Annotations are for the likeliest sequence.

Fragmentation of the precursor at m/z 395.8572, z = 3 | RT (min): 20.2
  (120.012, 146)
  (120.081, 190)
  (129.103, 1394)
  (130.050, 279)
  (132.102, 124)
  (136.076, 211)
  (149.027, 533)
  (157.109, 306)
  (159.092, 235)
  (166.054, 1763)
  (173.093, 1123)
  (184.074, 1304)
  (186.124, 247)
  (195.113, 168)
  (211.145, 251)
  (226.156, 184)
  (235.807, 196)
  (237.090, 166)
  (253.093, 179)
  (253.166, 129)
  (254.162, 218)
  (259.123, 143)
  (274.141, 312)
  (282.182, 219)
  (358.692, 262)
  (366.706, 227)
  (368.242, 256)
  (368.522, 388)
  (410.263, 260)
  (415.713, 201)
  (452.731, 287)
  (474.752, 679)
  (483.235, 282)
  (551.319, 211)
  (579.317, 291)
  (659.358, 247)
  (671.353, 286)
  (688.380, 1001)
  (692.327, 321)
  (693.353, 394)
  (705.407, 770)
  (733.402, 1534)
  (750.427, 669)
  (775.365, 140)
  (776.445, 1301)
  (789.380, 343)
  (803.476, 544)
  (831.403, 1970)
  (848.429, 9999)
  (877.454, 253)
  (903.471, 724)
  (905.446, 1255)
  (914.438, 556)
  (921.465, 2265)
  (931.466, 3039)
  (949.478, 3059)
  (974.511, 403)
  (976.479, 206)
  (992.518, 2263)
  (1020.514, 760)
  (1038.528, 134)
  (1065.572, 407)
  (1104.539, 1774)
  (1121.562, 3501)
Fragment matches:
y1: 166.054
y2: 237.090
b2: 254.162
b3: 410.263
b5: 733.402
b6: 848.429
b7: 949.478
b8: 1020.514
y2-CH4SO: 173.093
y3-CH4SO: 274.141
b4-NH3: 579.317
b5-NH3^2+: 358.692
b6-NH3: 831.403
b6-H2O^2+: 415.713
b7-H2O: 931.466
a5: 705.407
a8: 992.518
int(HD): 253.093
int(PRWHD): 692.327
imm W: 159.092
Sequence: RPRWHDTAM[Oxidation]
Probability: 99%
PTMs: oxidation on M9 | Molecular formula: C50H76N18O14S | Mass error: -1.0 ppm | Explained intensity: 54% | Protein: Protein LMBR1L (LMBR1L, Q6UX01) | Protein positions: 381-389 | Organism: Homo sapiens | Neutral mass: 1184.550 Da | Order not shown by the fragments: R1-P2, W4-H5

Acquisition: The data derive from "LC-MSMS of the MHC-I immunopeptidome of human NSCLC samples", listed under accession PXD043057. Biological source: Homo sapiens. Sample conditions: material: lung tumor tissue; clinical group: non-small cell lung carcinoma; extract: MHC class I immunoprecipitation (W6/32), eluted peptides. Prep note: protease digestion skipped. The experiment used orbitrap as its mass spectrometer.